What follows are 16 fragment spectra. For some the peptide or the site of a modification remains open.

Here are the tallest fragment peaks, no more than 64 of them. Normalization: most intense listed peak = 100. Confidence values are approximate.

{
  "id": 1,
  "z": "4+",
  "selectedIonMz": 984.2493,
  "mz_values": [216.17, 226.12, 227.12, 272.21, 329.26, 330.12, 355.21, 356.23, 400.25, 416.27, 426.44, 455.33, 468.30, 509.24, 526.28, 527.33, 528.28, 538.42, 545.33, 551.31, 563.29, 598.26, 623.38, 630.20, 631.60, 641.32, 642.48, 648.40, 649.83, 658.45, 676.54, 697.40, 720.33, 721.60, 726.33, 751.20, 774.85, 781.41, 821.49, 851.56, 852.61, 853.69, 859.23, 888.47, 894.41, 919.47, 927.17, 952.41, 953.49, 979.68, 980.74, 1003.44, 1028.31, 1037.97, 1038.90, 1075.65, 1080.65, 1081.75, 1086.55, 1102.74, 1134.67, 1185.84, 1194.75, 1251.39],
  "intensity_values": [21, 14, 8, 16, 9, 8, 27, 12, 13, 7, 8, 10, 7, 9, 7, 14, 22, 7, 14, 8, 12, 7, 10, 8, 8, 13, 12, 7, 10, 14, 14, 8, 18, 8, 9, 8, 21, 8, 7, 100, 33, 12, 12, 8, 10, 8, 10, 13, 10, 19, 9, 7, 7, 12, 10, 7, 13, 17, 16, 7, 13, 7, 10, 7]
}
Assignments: no ion series assigned
Top hit: no confident match

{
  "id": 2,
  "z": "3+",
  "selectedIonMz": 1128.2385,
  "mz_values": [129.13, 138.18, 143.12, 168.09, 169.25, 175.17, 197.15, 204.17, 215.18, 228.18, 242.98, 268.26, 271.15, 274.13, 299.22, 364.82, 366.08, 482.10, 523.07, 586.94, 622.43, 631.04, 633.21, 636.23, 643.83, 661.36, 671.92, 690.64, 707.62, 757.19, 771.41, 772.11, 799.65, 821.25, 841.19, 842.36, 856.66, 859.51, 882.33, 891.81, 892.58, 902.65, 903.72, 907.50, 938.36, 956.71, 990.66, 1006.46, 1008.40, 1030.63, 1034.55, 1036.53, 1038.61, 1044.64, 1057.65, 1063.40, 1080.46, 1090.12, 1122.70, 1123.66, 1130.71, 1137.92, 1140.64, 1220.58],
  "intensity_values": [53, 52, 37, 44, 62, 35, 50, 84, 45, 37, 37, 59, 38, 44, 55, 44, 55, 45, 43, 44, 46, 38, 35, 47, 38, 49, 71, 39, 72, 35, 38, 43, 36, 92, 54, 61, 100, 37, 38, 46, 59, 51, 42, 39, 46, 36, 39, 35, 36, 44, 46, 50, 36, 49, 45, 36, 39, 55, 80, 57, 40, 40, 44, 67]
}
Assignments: no ion series assigned
Top hit: none found

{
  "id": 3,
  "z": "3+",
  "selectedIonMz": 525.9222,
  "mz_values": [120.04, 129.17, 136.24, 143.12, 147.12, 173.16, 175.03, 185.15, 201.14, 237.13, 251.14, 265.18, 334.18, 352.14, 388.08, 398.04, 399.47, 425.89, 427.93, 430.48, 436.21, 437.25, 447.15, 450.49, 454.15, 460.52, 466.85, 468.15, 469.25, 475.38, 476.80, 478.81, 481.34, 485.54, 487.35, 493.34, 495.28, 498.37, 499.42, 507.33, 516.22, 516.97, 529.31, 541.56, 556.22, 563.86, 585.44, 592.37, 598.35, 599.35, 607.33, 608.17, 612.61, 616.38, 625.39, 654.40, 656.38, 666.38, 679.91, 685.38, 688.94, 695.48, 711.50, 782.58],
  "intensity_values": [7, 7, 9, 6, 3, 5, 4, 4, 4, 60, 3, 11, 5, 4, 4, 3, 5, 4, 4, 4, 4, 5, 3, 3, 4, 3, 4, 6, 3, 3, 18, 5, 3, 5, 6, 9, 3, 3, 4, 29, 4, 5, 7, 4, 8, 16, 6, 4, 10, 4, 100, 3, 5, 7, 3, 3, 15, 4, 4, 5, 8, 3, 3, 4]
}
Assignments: immonium Y = 136.24, y1 = 175.03, a2 = 237.13, b2 = 265.18, b3 = 352.14, precursor-H3PO4^3 = 493.34, y10-H3PO4^2 = 507.33, y5-H3PO4 = 529.31, y11-H3PO4^2 = 563.86, y12-H3PO4^2 = 607.33, y12^2 = 656.38, y6-H3PO4 = 685.38
Top hit: TYSLGSALRPSTS(+79.97)R
Confidence in the match: favoured, 65%
Other contenders: TYSLGSALRPST(+79.97)SR, outside chance, 30%
Localization is not certain.

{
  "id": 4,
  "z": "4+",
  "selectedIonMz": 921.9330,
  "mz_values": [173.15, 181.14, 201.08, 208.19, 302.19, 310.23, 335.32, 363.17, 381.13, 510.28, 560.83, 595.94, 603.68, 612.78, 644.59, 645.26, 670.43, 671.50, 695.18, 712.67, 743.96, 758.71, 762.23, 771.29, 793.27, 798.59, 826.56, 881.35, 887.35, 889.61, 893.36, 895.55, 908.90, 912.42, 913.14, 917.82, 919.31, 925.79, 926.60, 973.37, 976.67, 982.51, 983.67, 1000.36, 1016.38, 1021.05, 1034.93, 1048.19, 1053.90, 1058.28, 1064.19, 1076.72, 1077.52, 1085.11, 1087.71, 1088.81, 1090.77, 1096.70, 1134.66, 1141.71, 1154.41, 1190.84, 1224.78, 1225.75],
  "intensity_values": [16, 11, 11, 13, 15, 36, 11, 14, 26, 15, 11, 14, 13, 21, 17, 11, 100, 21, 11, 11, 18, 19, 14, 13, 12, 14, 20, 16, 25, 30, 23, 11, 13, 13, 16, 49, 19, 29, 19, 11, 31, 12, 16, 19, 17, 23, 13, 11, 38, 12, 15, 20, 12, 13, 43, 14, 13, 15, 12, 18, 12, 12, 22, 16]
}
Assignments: no ion series assigned
Top hit: unidentified

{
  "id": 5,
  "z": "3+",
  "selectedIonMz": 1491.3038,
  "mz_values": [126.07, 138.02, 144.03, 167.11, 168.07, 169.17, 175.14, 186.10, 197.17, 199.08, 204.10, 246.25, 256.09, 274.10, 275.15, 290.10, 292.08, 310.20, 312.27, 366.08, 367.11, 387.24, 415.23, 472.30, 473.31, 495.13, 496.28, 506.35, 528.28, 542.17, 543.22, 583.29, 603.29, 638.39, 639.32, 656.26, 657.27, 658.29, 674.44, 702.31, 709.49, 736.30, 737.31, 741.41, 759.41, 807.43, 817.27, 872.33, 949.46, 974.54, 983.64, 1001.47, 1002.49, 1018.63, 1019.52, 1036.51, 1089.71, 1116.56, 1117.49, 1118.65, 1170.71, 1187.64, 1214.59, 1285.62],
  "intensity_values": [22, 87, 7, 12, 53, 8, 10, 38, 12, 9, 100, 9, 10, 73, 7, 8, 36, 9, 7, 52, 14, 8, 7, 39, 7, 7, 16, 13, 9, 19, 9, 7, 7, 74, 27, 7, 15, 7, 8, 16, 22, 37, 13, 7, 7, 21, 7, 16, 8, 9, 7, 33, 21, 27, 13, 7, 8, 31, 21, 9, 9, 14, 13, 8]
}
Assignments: no ion series assigned
Top hit: none found

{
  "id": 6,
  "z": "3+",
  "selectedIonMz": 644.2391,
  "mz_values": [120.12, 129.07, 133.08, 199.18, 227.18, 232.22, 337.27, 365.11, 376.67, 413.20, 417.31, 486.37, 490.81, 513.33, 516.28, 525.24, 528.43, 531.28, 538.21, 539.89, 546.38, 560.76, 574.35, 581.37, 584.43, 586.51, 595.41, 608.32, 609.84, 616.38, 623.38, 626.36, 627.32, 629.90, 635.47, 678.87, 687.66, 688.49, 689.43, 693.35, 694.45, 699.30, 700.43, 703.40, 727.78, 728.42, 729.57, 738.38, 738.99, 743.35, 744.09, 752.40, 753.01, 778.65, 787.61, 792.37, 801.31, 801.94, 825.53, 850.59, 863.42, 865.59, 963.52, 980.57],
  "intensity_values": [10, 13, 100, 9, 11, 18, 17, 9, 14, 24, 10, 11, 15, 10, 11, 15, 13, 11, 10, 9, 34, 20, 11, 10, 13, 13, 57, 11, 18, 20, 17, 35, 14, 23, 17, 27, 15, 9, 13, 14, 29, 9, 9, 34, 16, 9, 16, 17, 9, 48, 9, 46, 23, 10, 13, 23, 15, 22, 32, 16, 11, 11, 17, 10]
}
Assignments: immonium F = 120.12, y1 = 133.08, y2 = 232.22, b3 = 417.31, b4-H3PO4 = 486.37, b8-H3PO4^2 = 490.81, b8^2 = 539.89, b9-H3PO4^2 = 574.35, b4 = 584.43, y14^3 = 595.41, b10-H3PO4^2 = 609.84, b9^2 or b5-H3PO4 = 623.38, b11-H3PO4^2 or a5 = 693.35, b5-H2O = 703.40, b6-H3PO4 = 752.40, b13^2 or b6 = 850.59, b7-H3PO4 = 865.59, b7 = 963.52, b8-H3PO4 = 980.57
Top hit: FRIS(+79.97)HELDS(+79.97)AS(+79.97)SEVN
Confidence in the match: favoured, 70%
Other contenders: FRIS(+79.97)HELDS(+79.97)ASS(+79.97)EVN, outside chance, 25%
Localization is not certain.

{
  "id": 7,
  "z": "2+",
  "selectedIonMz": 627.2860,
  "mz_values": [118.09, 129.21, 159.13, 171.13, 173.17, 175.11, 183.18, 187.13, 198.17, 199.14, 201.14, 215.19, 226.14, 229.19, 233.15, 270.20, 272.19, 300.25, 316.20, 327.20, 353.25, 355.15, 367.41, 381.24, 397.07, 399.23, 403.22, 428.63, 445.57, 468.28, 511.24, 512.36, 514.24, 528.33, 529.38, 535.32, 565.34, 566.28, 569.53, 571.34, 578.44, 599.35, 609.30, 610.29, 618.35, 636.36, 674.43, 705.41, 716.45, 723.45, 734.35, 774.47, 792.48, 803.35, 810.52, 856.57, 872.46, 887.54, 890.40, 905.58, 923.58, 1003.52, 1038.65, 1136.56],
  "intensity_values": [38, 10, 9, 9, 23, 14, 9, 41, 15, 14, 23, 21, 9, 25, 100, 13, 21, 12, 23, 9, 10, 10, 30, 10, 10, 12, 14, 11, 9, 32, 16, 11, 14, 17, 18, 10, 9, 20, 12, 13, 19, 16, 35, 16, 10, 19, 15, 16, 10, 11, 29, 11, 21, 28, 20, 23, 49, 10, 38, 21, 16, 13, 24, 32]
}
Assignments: y1 = 118.09, a2 = 171.13, b2 = 199.14, y2-H2O = 215.19, y2 = 233.15, b4-H2O = 381.24, b4 = 399.23, b5-H3PO4 = 468.28, b6-H3PO4 = 565.34, b5 = 566.28, precursor-H3PO4^2 = 578.44, precursor-H2O^2 = 618.35, b7-H3PO4 = 636.36, b8-H3PO4 = 723.45, b7 = 734.35, b8-H2O = 803.35, b9-H3PO4 = 810.52, b9-H2O = 890.40, b10-H3PO4 = 923.58, b10-H2O = 1003.52, b11 = 1136.56
Top hit: TPSLS(+79.97)PASSLDV
Confidence in the match: secure, 98%
Modified residues: phosphorylation on S5 | Intensity explained: 41%

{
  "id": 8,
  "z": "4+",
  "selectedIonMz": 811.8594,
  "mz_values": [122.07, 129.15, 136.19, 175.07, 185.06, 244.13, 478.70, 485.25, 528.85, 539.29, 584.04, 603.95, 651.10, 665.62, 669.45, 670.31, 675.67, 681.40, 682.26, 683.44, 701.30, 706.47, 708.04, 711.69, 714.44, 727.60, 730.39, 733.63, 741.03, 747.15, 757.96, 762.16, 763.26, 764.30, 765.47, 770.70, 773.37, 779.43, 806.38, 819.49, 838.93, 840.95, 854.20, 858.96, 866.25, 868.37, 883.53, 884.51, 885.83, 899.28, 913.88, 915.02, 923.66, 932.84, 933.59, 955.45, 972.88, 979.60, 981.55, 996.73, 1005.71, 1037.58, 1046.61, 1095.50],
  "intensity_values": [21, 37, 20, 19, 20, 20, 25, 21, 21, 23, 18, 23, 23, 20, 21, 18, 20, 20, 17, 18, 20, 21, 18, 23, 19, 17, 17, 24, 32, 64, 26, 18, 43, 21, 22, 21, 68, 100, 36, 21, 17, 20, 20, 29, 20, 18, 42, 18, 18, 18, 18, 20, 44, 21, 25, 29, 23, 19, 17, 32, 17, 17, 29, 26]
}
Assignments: immonium Y = 136.19, y1 = 175.07, b5 = 485.25, b11^2 = 528.85, b6-NH3 = 539.29, b7 = 669.45, y6 = 806.38, b17^2 = 840.95, b10 = 955.45, y17^2 = 981.55
Top hit: KAEGVALTNATGAVES(+79.97)TSQAGDRGSVSS(+79.97)YDR
Confidence in the match: outside chance, 15%
Other contenders: KAEGVALTNATGAVESTSQAGDRGSVS(+79.97)S(+79.97)YDR, outside chance, 10%; KAEGVALTNATGAVESTSQAGDRGS(+79.97)VSS(+79.97)YDR, outside chance, 10%; KAEGVALTNATGAVES(+79.97)TSQAGDRGSVS(+79.97)SYDR, outside chance, 10%
Localization is not certain.

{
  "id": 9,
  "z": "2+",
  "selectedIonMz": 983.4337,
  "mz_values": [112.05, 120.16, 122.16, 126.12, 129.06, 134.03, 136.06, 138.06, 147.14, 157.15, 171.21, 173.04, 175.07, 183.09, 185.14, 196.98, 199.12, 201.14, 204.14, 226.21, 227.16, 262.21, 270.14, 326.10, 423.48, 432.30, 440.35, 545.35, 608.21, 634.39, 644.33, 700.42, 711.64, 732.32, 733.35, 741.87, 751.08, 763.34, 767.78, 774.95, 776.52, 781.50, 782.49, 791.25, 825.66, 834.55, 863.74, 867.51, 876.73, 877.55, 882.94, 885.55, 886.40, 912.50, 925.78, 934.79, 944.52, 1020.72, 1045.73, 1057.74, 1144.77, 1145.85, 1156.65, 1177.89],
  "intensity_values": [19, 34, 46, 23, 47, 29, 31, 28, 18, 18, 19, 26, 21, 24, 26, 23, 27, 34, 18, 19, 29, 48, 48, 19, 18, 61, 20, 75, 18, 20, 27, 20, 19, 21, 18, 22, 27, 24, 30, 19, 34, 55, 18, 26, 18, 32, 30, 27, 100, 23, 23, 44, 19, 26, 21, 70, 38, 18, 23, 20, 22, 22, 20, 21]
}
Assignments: y1-H2O = 129.06, immonium Y = 136.06, y1 = 147.14, b2-H2O = 183.09, b2 = 201.14, y2 = 262.21, b3-H3PO4 = 270.14, y4 = 432.30, y5 = 545.35, a5 = 608.21, y6 = 644.33, y13-H3PO4^2 = 700.42, y14-H3PO4^2 = 751.08, y7 = 781.50, y7 iso1 = 782.49, y15-H3PO4^2 = 834.55, precursor-H3PO4^2 = 934.79, y8 = 944.52, y9 = 1057.74, y10 = 1144.77
Top hit: SLS(+79.97)TS(+79.97)GESLYHVLGLDK
Confidence in the match: uncertain, 55%
Other contenders: SLST(+79.97)S(+79.97)GESLYHVLGLDK, outside chance, 15%; SLS(+79.97)TSGES(+79.97)LYHVLGLDK, outside chance, 10%; SLS(+79.97)T(+79.97)SGESLYHVLGLDK, outside chance, 10%
Localization is not certain.

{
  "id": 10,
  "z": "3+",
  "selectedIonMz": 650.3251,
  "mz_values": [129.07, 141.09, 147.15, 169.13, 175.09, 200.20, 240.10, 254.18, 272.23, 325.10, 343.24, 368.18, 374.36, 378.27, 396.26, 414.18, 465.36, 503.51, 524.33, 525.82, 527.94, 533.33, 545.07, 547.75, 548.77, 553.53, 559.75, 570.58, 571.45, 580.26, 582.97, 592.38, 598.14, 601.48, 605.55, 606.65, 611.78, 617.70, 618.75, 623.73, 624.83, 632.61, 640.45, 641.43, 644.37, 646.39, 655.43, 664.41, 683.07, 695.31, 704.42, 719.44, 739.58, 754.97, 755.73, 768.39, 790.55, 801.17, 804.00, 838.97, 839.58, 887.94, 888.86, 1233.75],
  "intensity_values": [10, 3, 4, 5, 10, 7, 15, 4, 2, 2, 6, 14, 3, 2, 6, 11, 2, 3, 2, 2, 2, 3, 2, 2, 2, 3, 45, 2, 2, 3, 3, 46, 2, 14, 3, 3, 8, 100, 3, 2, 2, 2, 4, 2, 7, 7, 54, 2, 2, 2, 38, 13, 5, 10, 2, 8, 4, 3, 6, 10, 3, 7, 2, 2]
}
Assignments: a2 = 147.15, y1 or b2 = 175.09, b3-H2O = 254.18, b3 = 272.23, b4-H2O = 325.10, b4 = 343.24, y3 = 374.36, b5-H2O = 396.26, b5 = 414.18, b12-H3PO4^2 = 525.82, y9^2 = 533.33, b18-H3PO4^3 or y17-H3PO4^3 = 559.75, y17^3 or b18^3 = 592.38, precursor-H3PO4^3 = 617.70, y13-H3PO4^2 or y12^2 = 655.43, y13^2 = 704.42, y14-H3PO4^2 = 719.44, b16-H3PO4^2 = 739.58, y15-H3PO4^2 = 754.97, y14^2 = 768.39, y16-H3PO4^2 = 790.55, y15^2 = 804.00, b18-H3PO4^2 or y17-H3PO4^2 = 838.97
Top hit: SSPAAKPGSTPS(+79.97)RPSSAKR
Confidence in the match: uncertain, 40%
Other contenders: SSPAAKPGSTPSRPSS(+79.97)AKR, outside chance, 30%; SSPAAKPGSTPSRPS(+79.97)SAKR, outside chance, 15%; SSPAAKPGST(+79.97)PSRPSSAKR, outside chance, 10%
Localization is not certain.

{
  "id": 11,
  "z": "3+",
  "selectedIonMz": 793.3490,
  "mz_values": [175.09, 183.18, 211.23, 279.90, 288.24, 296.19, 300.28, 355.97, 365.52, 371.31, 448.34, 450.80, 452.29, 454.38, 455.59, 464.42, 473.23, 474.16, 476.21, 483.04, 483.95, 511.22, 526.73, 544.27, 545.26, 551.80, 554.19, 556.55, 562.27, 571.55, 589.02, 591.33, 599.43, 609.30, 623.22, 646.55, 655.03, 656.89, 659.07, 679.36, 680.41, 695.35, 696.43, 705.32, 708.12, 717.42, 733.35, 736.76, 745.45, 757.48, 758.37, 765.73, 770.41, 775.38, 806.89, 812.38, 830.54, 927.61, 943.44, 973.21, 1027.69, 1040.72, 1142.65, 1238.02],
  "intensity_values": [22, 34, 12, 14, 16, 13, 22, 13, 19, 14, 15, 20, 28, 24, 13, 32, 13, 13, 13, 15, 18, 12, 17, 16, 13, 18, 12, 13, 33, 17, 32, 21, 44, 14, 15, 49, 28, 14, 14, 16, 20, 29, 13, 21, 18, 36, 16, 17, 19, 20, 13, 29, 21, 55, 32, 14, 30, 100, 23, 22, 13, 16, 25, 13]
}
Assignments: y1 = 175.09, y2 = 288.24, y8^2 = 464.42, y5 = 646.55, y6 = 717.42, y7 = 830.54, y8 = 927.61, y18-H3PO4^2 = 1027.69, y9 = 1040.72
Top hit: EPT(+79.97)PS(+79.97)IAS(+79.97)DISLPIATQELR
Confidence in the match: outside chance, 35%
Other contenders: EPT(+79.97)PS(+79.97)IASDIS(+79.97)LPIATQELR, outside chance, 30%; EPT(+79.97)PSIAS(+79.97)DIS(+79.97)LPIATQELR, outside chance, 25%; EPTPS(+79.97)IAS(+79.97)DIS(+79.97)LPIATQELR, outside chance, 10%
Localization is not certain.

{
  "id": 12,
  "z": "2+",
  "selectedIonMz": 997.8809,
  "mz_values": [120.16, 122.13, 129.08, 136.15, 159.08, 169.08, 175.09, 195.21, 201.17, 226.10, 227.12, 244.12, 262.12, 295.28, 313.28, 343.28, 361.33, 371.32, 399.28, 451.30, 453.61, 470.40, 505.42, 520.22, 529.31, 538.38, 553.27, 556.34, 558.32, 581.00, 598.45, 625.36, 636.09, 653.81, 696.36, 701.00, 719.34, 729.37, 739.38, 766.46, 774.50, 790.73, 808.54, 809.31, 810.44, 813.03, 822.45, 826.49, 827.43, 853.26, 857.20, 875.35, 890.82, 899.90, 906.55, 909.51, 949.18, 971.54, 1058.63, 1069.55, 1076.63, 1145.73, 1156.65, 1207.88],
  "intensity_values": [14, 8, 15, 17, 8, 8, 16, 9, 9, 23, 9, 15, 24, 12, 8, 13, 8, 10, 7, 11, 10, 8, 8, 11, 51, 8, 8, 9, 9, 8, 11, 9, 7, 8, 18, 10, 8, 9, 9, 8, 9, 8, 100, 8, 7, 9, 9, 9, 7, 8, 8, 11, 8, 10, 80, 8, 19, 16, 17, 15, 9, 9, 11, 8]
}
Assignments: immonium Y = 136.15, b2 or y1 = 175.09, b3-H3PO4 = 244.12, y2 = 262.12, b4-H3PO4 or y3-H2O = 343.28, y3 = 361.33, y5 = 529.31, y6-H3PO4 = 598.45, y6 = 696.36, y8-H3PO4 = 808.54, y8 = 906.55, precursor-H3PO4^2 = 949.18, y9-H3PO4 = 971.54, y10-H3PO4 = 1058.63, y9 = 1069.55, y11-H3PO4 = 1145.73, y10 = 1156.65
Top hit: SSS(+79.97)VGS(+79.97)SSSYPIS(+79.97)PAVSR
Confidence in the match: outside chance, 25%
Other contenders: SS(+79.97)SVGS(+79.97)SSSYPIS(+79.97)PAVSR, outside chance, 20%; SSS(+79.97)VGSS(+79.97)SSYPIS(+79.97)PAVSR, outside chance, 15%; SS(+79.97)SVGSS(+79.97)SSYPIS(+79.97)PAVSR, outside chance, 10%
Localization is not certain.

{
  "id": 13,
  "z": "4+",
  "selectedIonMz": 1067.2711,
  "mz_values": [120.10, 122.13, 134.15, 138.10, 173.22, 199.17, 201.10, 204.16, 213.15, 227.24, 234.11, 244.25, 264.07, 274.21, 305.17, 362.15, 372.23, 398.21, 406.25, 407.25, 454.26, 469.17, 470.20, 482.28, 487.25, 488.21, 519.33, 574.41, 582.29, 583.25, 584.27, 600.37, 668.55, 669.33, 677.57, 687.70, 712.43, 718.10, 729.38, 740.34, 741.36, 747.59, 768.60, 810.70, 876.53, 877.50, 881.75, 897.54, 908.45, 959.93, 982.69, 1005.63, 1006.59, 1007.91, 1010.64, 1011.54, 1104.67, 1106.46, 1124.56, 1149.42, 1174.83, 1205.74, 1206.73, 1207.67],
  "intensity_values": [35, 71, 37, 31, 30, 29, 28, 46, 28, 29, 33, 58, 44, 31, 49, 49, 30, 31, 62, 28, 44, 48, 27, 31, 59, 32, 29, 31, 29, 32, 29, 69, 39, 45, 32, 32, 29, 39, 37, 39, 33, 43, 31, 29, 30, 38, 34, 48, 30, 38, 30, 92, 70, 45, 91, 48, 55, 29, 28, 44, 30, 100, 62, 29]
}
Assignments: no ion series assigned
Top hit: unassigned

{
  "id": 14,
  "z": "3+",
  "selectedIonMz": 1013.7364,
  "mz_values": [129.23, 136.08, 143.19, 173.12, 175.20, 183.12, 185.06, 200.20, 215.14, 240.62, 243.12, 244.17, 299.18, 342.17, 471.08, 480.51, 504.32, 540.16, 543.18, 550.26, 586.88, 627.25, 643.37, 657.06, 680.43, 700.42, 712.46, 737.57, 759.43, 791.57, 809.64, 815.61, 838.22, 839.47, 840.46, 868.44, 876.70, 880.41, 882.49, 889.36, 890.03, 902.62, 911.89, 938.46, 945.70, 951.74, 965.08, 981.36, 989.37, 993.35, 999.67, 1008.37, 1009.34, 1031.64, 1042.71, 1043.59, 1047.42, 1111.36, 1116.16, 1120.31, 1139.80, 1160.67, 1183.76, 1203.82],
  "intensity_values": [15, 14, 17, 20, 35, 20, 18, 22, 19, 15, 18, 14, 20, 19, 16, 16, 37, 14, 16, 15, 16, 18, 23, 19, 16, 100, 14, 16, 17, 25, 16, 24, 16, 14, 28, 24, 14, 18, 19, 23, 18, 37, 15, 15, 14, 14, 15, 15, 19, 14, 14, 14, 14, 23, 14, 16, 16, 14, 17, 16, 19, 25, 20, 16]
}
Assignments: no ion series assigned
Top hit: unknown

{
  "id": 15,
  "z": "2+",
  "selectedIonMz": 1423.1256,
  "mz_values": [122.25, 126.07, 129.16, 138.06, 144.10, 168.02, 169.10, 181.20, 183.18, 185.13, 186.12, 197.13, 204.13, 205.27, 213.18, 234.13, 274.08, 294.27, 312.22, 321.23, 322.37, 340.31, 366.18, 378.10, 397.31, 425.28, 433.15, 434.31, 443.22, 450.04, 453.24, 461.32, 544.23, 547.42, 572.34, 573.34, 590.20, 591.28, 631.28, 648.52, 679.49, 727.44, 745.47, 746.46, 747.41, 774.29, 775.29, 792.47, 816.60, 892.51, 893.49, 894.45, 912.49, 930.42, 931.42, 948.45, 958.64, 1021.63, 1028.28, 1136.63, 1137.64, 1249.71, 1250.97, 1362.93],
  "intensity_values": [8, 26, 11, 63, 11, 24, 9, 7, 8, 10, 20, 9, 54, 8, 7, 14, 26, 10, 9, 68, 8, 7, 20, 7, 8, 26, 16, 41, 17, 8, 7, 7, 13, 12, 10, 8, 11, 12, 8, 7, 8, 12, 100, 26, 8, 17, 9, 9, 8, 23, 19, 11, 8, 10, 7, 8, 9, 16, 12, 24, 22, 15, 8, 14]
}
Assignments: y1-H2O = 129.16, b2-H2O = 213.18, y2 = 234.13, y3 = 321.23, a4 = 433.15, y4 = 434.31, b4-H2O = 443.22, b4 = 461.32, y5 = 547.42, b5-H2O = 590.20, b5-NH3 = 591.28, y6-NH3 = 631.28, y6 = 648.52, y7-H2O = 727.44, y7 = 745.47, b7-H2O = 792.47, y8 = 892.51, y9 = 1021.63, y10 = 1136.63, y10 iso1 = 1137.64, y11 = 1249.71, y12 = 1362.93
Top hit: ETETFSDS(+79.97)S(+79.97)PIEIIDEFPTLISSK
Confidence in the match: uncertain, 50%
Other contenders: ETETFS(+79.97)DSS(+79.97)PIEIIDEFPTLISSK, outside chance, 35%; ETETFS(+79.97)DS(+79.97)SPIEIIDEFPTLISSK, outside chance, 10%
Localization is not certain.

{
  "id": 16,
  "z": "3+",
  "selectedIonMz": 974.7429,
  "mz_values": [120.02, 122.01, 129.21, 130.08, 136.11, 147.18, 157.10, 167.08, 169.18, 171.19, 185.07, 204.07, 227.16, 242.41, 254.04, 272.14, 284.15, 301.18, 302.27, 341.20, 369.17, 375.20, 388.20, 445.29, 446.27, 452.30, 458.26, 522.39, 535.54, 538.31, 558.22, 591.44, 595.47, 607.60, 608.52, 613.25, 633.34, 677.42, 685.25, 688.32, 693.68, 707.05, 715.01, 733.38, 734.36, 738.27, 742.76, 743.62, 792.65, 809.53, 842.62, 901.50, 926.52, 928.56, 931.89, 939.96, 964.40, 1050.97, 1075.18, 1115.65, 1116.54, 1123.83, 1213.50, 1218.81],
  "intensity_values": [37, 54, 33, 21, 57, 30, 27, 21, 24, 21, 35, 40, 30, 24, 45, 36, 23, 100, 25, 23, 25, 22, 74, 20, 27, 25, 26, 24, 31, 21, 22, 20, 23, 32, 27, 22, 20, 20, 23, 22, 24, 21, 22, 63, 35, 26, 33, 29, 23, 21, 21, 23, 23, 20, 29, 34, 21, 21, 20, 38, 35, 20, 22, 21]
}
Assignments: immonium F = 120.02, y1-H2O = 129.21, immonium Y = 136.11, y1 = 147.18, y2 = 204.07, y3-NH3 = 284.15, y3 = 301.18, y4 = 388.20, y5 = 535.54, y11^2 = 607.60, b6-H2O or y13-H2O^2 = 685.25, y7 = 733.38, y7 iso1 = 734.36, y14^2 = 742.76, b9 = 964.40, y11-H3PO4 = 1115.65, y11 = 1213.50
Top hit: AYSYFASSSPPLS(+79.97)PSSPSES(+79.97)PTFSPGK
Confidence in the match: outside chance, 25%
Other contenders: AYSYFASSS(+79.97)PPLSPSSPSES(+79.97)PTFSPGK, outside chance, 20%; AYS(+79.97)YFASSSPPLSPSSPSES(+79.97)PTFSPGK, outside chance, 15%; AYSYFAS(+79.97)SSPPLSPSSPSES(+79.97)PTFSPGK, outside chance, 5%
Localization is not certain.

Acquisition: Derived from Homo sapiens. Instrument: Orbitrap Fusion Lumos. Low-resolution MS/MS; allow 0.5 m/z on fragment masses.